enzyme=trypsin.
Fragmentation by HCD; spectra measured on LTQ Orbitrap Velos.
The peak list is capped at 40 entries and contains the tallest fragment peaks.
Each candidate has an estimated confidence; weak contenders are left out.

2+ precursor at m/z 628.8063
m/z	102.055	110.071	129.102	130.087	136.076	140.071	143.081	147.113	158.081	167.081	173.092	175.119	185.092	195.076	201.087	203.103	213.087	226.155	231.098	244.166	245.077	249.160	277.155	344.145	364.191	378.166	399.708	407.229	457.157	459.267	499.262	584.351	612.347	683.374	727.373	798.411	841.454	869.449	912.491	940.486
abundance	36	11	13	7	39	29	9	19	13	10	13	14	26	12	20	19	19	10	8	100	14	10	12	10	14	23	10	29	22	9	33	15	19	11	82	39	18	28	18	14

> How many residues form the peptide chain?
Number of residues: 10.

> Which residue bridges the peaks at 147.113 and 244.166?
The difference is 97.053, which corresponds to proline (P), residue mass 97.053.

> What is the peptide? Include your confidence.
ETEDVYLYPK
Assignment confidence: almost certain, 99%

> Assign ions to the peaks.
m/z 147.113: y1
m/z 244.166: y2
m/z 407.229: y3
m/z 683.374: y5
m/z 231.098: b2
m/z 129.102: y1-H2O
m/z 130.087: y1-NH3
m/z 226.155: y2-H2O
m/z 213.087: b2-H2O
m/z 457.157: b4-H2O
m/z 102.055: a1
m/z 203.103: a2
m/z 344.145: int(EDV)
m/z 378.166: int(DVY)
m/z 136.076: imm(Y)

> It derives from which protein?
LLM class flavin-dependent oxidoreductase (JK351_03360, A0A8T5CBD1), residues 71 to 80 (shared; other genes: 2).

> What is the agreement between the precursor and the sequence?
The deviation from the calculated m/z of 628.8059 is +0.6 ppm.

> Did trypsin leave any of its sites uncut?
Count: 0.

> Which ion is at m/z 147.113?
The ion y1 accounts for m/z 147.113: the last residue (K), charge 1+.